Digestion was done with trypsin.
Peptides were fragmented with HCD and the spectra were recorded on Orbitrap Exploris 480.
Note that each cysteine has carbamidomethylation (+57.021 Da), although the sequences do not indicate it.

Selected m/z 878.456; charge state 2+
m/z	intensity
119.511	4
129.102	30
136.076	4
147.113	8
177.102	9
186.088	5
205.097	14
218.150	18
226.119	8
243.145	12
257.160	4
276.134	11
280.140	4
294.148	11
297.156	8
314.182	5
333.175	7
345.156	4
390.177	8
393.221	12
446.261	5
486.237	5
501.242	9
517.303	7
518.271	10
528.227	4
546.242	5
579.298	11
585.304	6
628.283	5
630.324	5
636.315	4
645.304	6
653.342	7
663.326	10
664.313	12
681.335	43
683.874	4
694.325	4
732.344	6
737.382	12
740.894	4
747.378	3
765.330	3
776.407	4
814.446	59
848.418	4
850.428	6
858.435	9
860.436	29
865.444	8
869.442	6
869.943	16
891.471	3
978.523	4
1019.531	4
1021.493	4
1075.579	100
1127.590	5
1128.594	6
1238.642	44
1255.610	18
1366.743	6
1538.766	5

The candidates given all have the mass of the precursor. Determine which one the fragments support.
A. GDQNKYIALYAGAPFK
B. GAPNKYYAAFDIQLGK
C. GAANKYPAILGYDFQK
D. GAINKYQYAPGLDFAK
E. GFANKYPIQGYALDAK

Chosen: E (GFANKYPIQGYALDAK).

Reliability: 0.99
Assignments:
  129.102 y1-H2O
  136.076 immonium Y
  147.113 y1
  177.102 a2
  186.088 int AN
  205.097 b2
  218.150 y2
  243.145 int NK
  276.134 b3
  314.182 int ANK
  333.175 y3
  390.177 b4
  446.261 y4
  501.242 b5-NH3
  517.303 y5
  518.271 b5
  630.324 int PIQGYA
  653.342 a6
  663.326 b6-H2O
  664.313 b6-NH3
  681.335 b6
  683.874 y12^2
  737.382 y7
  740.894 y13^2
  776.407 y14^2
  848.418 y8-NH3
  865.444 y8
  869.943 parent-NH3^2
  891.471 b8
  978.523 y9
  1019.531 b9
  1075.579 y10
  1238.642 y11
  1366.743 y12
  1538.766 b14